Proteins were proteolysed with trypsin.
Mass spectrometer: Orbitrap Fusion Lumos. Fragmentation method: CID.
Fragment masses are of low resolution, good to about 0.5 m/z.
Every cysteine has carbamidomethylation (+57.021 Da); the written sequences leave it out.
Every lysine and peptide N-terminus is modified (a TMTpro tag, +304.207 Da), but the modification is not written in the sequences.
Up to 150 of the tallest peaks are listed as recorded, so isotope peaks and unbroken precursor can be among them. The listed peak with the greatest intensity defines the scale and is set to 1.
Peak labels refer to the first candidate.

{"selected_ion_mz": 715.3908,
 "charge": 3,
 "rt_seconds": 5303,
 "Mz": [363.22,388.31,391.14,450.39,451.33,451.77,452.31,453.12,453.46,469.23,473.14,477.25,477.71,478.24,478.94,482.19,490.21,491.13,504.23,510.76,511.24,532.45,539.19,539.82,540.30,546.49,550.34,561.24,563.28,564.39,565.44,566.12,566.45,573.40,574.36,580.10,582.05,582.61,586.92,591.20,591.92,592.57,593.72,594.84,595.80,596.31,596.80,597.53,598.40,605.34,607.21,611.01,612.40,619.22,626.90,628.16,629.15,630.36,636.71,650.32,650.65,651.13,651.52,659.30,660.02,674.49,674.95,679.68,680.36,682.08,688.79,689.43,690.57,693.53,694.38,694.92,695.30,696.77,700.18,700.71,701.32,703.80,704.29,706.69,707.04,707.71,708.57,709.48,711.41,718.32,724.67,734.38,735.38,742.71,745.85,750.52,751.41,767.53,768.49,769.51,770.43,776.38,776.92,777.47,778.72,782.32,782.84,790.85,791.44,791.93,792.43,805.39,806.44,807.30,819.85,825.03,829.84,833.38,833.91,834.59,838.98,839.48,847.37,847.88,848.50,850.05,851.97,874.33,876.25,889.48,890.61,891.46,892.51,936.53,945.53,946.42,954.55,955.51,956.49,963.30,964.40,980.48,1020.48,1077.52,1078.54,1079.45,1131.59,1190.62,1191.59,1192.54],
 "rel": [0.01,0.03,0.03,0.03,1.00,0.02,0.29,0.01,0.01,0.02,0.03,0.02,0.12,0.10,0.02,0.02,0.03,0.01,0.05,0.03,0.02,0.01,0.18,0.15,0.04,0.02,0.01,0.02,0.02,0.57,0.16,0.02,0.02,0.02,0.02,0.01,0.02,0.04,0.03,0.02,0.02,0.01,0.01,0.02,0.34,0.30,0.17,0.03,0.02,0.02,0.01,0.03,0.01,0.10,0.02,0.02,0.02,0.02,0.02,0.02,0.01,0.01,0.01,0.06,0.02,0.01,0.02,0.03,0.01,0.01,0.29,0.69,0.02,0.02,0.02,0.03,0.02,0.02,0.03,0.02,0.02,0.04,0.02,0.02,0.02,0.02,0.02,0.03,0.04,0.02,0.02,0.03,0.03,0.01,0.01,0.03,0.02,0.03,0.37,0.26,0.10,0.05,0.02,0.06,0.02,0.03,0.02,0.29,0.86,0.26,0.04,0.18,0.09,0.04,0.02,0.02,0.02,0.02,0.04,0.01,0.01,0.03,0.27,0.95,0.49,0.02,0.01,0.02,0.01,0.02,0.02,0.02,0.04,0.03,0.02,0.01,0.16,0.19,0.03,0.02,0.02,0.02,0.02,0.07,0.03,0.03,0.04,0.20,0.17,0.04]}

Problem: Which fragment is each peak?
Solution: 451.33 = y1; 477.71 = y5^2; 490.21 = b2; 539.19 = b9^2; 564.39 = y2; 565.44 = y2 13C; 595.80 = b10^2; 605.34 = b3; 688.79 = b11^2; 711.41 = y3; 734.38 = b4; 750.52 = y4-18; 751.41 = y4-18 13C; 768.49 = y4; 790.85 = b13^2; 805.39 = b5; 806.44 = b5 13C; 847.88 = b14^2; 936.53 = y5-18; 954.55 = y5; 1077.52 = b9; 1078.54 = b9 13C; 1190.62 = b10; 1191.59 = b10 13C

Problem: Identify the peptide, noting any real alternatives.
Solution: GQDEASAGGIWGFIK
Estimated probability: 99%

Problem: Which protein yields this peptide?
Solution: Protein PRRC1 (PRRC1, Q96M27), residues 204 to 218.

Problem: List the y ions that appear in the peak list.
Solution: y1, y2, y3, y4 and y5.

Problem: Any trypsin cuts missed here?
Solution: Count: 0.

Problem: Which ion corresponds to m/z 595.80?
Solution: For m/z 595.80, the assignment is b10^2: the first 10 residues (GQDEASAGGI), charge 2+.